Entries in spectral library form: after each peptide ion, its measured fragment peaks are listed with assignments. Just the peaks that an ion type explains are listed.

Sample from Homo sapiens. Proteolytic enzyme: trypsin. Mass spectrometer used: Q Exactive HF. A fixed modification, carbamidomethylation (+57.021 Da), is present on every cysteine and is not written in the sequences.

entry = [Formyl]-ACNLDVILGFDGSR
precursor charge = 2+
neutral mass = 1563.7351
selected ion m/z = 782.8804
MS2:
175.118(119) "y1",
228.134(129) "internal NL",
260.070(484) "b2",
319.173(562) "y3",
343.159(89) "internal NLD",
356.104(186) "b3-H2O",
374.113(471) "b3",
434.198(119) "y4",
487.195(643) "b4",
581.265(89) "y5",
584.218(147) "b5-H2O",
585.192(246) "b5-NH3",
602.224(366) "b5",
638.290(999) "y6",
701.289(291) "b6",
751.371(818) "y7",
864.454(855) "y8",
963.522(167) "y9",
1078.561(826) "y10",
1191.630(150) "y11"
END
Estimated probability: 90%